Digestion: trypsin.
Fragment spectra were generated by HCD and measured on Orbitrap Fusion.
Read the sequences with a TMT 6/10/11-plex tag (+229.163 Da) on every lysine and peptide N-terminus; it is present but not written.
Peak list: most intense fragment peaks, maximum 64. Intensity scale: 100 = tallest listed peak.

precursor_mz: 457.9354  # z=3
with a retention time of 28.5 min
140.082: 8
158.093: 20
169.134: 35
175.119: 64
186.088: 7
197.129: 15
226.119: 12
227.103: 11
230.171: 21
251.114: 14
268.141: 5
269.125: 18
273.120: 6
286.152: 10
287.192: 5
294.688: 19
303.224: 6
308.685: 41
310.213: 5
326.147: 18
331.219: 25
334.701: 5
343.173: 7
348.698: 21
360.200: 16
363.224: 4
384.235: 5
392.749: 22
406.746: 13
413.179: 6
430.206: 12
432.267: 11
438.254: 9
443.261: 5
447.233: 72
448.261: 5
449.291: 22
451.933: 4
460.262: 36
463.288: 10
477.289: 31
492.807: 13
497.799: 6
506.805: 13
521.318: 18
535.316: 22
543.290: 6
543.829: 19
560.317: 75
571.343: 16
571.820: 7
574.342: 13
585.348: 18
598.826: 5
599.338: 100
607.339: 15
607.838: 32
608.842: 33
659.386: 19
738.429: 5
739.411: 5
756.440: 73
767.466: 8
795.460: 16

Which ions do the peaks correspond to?
158.09 [y1-NH3] | 169.13 [int(PV-CO)] | 175.12 [y1] | 186.09 [int(GQ)] | 197.13 [int(PV)] | 230.17 [whole tag] | 273.12 [int(SGQ)] | 286.15 [y2-NH3] | 303.22 [a1] | 308.69 [b3^2+] | 310.21 [int(PVL)] | 331.22 [b1] | 343.17 [y3-NH3] | 348.70 [b4-NH3^2+] | 360.20 [y3] | 406.75 [b5^2+] | 430.21 [y4-NH3] | 432.27 [a2] | 447.23 [y4] | 448.26 [y8-NH3^2+] | 451.93 [parent-H2O^3+] | 460.26 [b2] | 463.29 [b6^2+] | 497.80 [b7-H2O^2+] | 506.81 [b7^2+] | 535.32 [b8^2+] | 543.29 [y5-NH3] | 560.32 [y5] | 659.39 [y6] | 738.43 [y7-H2O] | 739.41 [y7-NH3] | 756.44 [y7] | 795.46 [b5-NH3]

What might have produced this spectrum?
TERPVLSGQR, confident

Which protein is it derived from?
Protein krasavietz (kra, Q9VNE2), residues 5 to 14.

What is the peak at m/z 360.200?
The ion y3 accounts for m/z 360.200: the last 3 residues (GQR), charge 1+.

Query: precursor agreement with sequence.
Calculated m/z: 457.9350; error: +0.8 ppm.